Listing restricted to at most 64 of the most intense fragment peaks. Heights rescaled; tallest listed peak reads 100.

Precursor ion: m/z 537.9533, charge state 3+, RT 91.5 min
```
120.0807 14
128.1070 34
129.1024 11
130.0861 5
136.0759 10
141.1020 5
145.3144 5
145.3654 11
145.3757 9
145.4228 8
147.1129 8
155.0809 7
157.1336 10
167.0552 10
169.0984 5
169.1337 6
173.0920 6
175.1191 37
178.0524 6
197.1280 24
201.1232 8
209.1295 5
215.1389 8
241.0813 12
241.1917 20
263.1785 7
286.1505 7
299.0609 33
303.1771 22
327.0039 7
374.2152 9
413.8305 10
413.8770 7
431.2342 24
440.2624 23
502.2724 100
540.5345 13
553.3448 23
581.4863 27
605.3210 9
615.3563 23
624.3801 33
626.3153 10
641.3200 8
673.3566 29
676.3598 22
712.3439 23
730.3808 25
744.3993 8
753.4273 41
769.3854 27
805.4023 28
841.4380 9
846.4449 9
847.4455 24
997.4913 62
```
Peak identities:
mz,ion
175.1191,y1
303.1771,y2
431.2342,y3
502.2724,y4
615.3563,y5
730.3808,y6
440.2624,b3
553.3448,b4
624.3801,b5
753.4273,b6
997.4913,b8
286.1505,y2-17
128.1070,a1
Candidate: (ac)-LRQLAEEDLAQQR (prob. 0.85) / another sequence or form (prob. 0.15)
Monoisotopic mass: 1610.8376 Da
Precursor error: +0.3 ppm
Bond coverage: 10 of 12
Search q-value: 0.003

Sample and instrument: The sample was prepared from Homo sapiens. The study maps proteins associated with the motor protein KIF11 in intestinal epithelial Caco2 cells with or without RAB11 knockdown. KIF11 was immunoprecipitated from control and RAB11 knockdown cells, and no-antibody immunoprecipitations served as background controls. Conditions of this sample: strain: Caco2; material: cell lysate immunoprecipitate; genotype: RAB11 knockdown; treatment: anti-KIF11 immunoprecipitation. The digestion used trypsin. For these measurements the instrument was Q Exactive HF and fragmentation was done by HCD.